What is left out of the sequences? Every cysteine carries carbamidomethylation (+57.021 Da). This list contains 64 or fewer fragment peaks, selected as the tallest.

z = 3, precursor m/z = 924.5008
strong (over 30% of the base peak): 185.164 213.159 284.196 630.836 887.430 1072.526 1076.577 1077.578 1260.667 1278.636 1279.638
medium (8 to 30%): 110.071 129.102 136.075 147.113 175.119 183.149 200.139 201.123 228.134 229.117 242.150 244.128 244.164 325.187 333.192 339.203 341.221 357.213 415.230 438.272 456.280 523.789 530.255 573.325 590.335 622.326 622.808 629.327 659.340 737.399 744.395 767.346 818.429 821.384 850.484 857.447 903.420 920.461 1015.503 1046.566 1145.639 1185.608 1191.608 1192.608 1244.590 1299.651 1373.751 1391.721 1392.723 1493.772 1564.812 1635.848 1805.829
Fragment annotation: y1 +K (147.11); y2 +P (244.16); y4 +GN (415.23); y5 +D (530.26); y6 +V (629.33); y10 (1015.50); y11 +G (1072.53); y12 +I (1185.61); y13 +N (1299.65); b2 +VL (213.16); b3 +Q (341.22); b9 (1046.57); b9^2 (523.79); b10 +V (1145.64); b10^2 (573.33); b11 +D (1260.67); b11^2 (630.84); b12 +L (1373.75); b15^2 +VNI (850.48); y1-H2O (129.10); b11-NH3^2 (622.33); a2 (185.16); internal QV-CO (200.14); internal DL-CO (201.12); internal QV (228.13); internal DL (229.12); internal LQ (242.15); imm(H) (110.07)
Sequences that fit:
1) VLQVLHQNNVDLVNIGGTDIVDGNPK (fairly confident, 90%)
PTMs: none; Calculated mass: 2770.4614 Da; Mass error: +6.9 ppm; Intensity explained: 47%; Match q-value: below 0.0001; Neutral mass: 2770.481 Da
Looks chimeric with: IVAATLSDPELFKEWK/2 at m/z 924.00, with b3 (284.20); y2 (333.19); b5 (456.28); y5 (737.40); y8 (1076.58); y9 (1191.61); y10 (1278.64); y11 (1391.72)

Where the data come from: The sample under study is from Mus musculus. FASP digestion (TCEP reduction, iodoacetamide alkylation, trypsin/LysC), C18 StageTip desalting; nanoLC on 50 cm C18 column, 150 min gradient, Orbitrap Exploris 480, data-dependent HCD acquisition, label-free quantification. Cleavage enzyme: trypsin. Spectra from Orbitrap Exploris 480, fragmentation method HCD.